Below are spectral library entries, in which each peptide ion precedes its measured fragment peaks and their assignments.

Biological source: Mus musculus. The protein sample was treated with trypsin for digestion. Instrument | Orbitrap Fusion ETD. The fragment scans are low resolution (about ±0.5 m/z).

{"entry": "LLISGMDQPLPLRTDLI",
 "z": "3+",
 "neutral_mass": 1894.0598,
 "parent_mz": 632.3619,
 "peak_list": [[414.4, 14], [478.4, 33, "b9^2"], [519.6, 11, "y9^2"], [520.6, 10], [521.4, 12], [535.0, 41, "b10^2"], [535.8, 12], [574.5, 9], [590.2, 9], [593.0, 9], [604.3, 15], [607.2, 10], [609.0, 11], [610.3, 10], [611.6, 10], [614.4, 16], [615.4, 14], [616.5, 13], [617.5, 12], [618.4, 18], [620.6, 21], [621.5, 18], [622.6, 13], [623.5, 17], [624.4, 10], [656.4, 8], [676.8, 12], [680.4, 13], [692.5, 11], [706.1, 92, "y12^2"], [718.7, 18], [720.4, 8], [722.4, 9], [725.0, 11], [725.9, 9], [728.5, 13], [730.2, 12], [735.1, 11, "y13^2"], [736.2, 12], [737.3, 11], [745.6, 11], [748.1, 11], [753.6, 9], [754.5, 14], [769.5, 25], [770.7, 20], [771.4, 10], [776.1, 11], [778.6, 13, "y14^2"], [781.1, 9], [782.2, 14], [808.5, 9], [825.9, 16, "b15^2 or y15-H2O^2"], [827.5, 100, "y7"], [828.5, 48, "y7+i"], [829.4, 16], [835.2, 21, "y15^2"], [836.2, 14], [858.4, 31, "b8"], [859.4, 14, "b8+i"], [882.7, 28, "b16^2 or y16-H2O^2"], [883.5, 14], [955.5, 11, "b9"], [1039.6, 9]]}
Estimated probability: 0.99